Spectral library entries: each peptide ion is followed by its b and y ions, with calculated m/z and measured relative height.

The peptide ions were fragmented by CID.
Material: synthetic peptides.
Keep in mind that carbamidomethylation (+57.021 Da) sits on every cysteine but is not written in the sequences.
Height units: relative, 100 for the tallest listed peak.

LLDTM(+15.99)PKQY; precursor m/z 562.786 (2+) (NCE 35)
182.08	12 y_1
227.18	27 b_2
310.14	8 y_2
341.67	1 y_5^2
342.20	12 b_3
392.19	1 y_6^2
408.22	1 b_7^2
438.23	3 y_3
443.25	8 b_4
449.70	5 y_7^2
472.25	23 b_8^2
506.24	5 y_8^2
535.29	84 y_4
590.29	44 b_5
682.32	14 y_5
687.34	1 b_6
783.37	22 y_6
815.43	24 b_7
898.40	100 y_7
943.49	36 b_8
1011.48	5 y_8

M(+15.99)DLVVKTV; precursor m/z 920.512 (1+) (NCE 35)
263.07	4 b_2
347.23	20 y_3
376.15	36 b_3
446.30	22 y_4
475.22	55 b_4
545.37	8 y_5
574.29	67 b_5
658.45	26 y_6
702.39	20 b_6
773.48	1 y_7
803.43	100 b_7

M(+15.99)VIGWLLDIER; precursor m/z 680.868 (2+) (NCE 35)
247.11	16 b_2
304.16	8 y_2
323.18	1 y_5^2
360.20	42 b_3
379.72	1 y_6^2
417.22	17 b_4
417.25	17 y_3
501.27	2 y_8^2
532.27	38 y_4
557.82	7 y_9^2
603.30	24 b_5
607.35	2 y_10^2
645.36	44 y_5
716.38	20 b_6
758.44	59 y_6
829.46	19 b_7
944.49	35 b_8
944.52	35 y_7
1001.54	100 y_8
1057.58	6 b_9
1114.63	55 y_9
1186.62	4 b_10
1213.69	1 y_10

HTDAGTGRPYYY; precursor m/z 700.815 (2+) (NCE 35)
239.11	29 b_2
292.13	15 b_6^2
345.14	9 y_2
354.14	20 b_3
398.69	2 b_8^2
409.70	2 y_6^2
425.18	11 b_4
460.22	6 y_7^2
482.20	5 b_5
508.21	1 y_3
524.25	1 y_9^2
528.75	22 b_10^2
583.25	7 b_6
605.26	25 y_4
610.28	100 b_11^2
632.29	7 y_11^2
640.27	5 b_7
761.36	9 y_5
796.37	30 b_8
818.38	22 y_6
893.42	1 b_9
919.43	15 y_7
976.45	34 y_8
1047.49	64 y_9
1056.49	6 b_10
1162.52	92 y_10
1219.55	8 b_11
1263.56	41 y_11

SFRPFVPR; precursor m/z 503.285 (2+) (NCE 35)
175.12	5 y_1
235.11	5 b_2
244.63	1 b_4^2
272.17	8 y_2
308.18	3 y_5^2
318.17	1 b_5^2
367.70	1 b_6^2
371.24	3 y_3
386.23	4 y_6^2
391.21	30 b_3
416.23	1 b_7^2
459.77	2 y_7^2
488.26	13 b_4
518.31	3 y_4
615.36	100 y_5
635.33	4 b_5
734.40	39 b_6
771.46	1 y_6
831.45	7 b_7
918.53	1 y_7

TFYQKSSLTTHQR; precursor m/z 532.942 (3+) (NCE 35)
175.12	1 y_1
249.12	7 b_2
271.15	1 y_4^2
303.18	4 y_2
321.67	3 y_5^2
378.19	2 b_6^2
378.21	2 y_6^2
412.19	2 b_3
421.71	1 b_7^2
421.73	1 y_7^2
440.24	7 y_3
465.24	4 y_8^2
478.25	1 b_8^2
528.77	1 b_9^2
529.29	1 y_9^2
540.25	1 b_4
541.28	7 y_4
593.32	4 y_10^2
642.33	7 y_5
647.82	3 b_11^2
668.34	1 b_5
674.85	100 y_11^2
711.85	2 b_12^2
748.39	5 y_12^2
755.37	1 b_6
755.42	1 y_6
842.40	3 b_7
842.45	3 y_7
929.48	2 y_8
955.49	1 b_8
1056.54	1 b_9
1057.57	1 y_9
1157.58	1 b_10
1294.64	1 b_11

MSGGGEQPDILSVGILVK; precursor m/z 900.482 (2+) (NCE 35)
276.10	1 b_3
333.12	1 b_4
359.27	4 y_3
390.14	2 b_5
471.32	1 y_9^2
472.35	2 y_4
519.19	4 b_6
529.37	23 y_5
577.36	1 y_11^2
628.44	6 y_6
641.39	2 y_12^2
647.25	24 b_7
715.47	13 y_7
734.42	1 y_14^2
744.30	1 b_8
762.94	2 y_15^2
791.45	13 y_16^2
828.56	17 y_8
859.33	6 b_9
941.64	6 y_9
972.41	8 b_10
1056.67	3 y_10
1085.49	8 b_11
1153.72	100 y_11
1172.53	5 b_12
1271.59	15 b_13
1281.78	15 y_12
1328.62	1 b_14
1410.82	3 y_13
1441.70	5 b_15
1467.84	1 y_14
1524.86	1 y_15
1554.78	2 b_16
1581.88	1 y_16
1653.85	3 b_17
1668.92	1 y_17

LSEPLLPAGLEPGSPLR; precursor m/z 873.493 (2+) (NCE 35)
288.20	1 y_2
330.17	1 b_3
385.26	2 y_3
427.22	1 b_4
463.26	1 y_9^2
472.29	1 y_4
498.78	1 y_10^2
529.31	1 y_5
540.30	4 b_5
547.30	2 y_11^2
603.85	2 y_12^2
626.36	21 y_6
653.39	19 b_6
660.39	1 y_13^2
708.91	35 y_14^2
750.44	1 b_7
755.40	7 y_7
773.44	5 y_15^2
816.95	1 y_16^2
821.48	2 b_8
868.49	1 y_8
878.50	1 b_9
925.51	5 y_9
991.58	3 b_10
996.55	2 y_10
1093.60	100 y_11
1120.62	9 b_11
1206.68	6 y_12
1217.68	1 b_12
1274.70	1 b_13
1319.77	1 y_13
1361.73	1 b_14
1416.82	3 y_14
1458.78	1 b_15
1545.86	1 y_15
1571.87	1 b_16

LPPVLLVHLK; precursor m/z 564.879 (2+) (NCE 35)
211.14	13 b_2
260.20	2 y_2
305.21	1 y_5^2
308.20	1 b_3
361.75	1 y_6^2
397.26	6 y_3
407.27	3 b_4
411.28	2 y_7^2
435.28	1 b_8^2
459.81	23 y_8^2
496.32	9 y_4
508.34	96 y_9^2
520.35	7 b_5
609.41	8 y_5
633.43	7 b_6
722.49	8 y_6
732.50	6 b_7
821.56	3 y_7
869.56	4 b_8
918.61	100 y_8
982.64	4 b_9
1015.67	1 y_9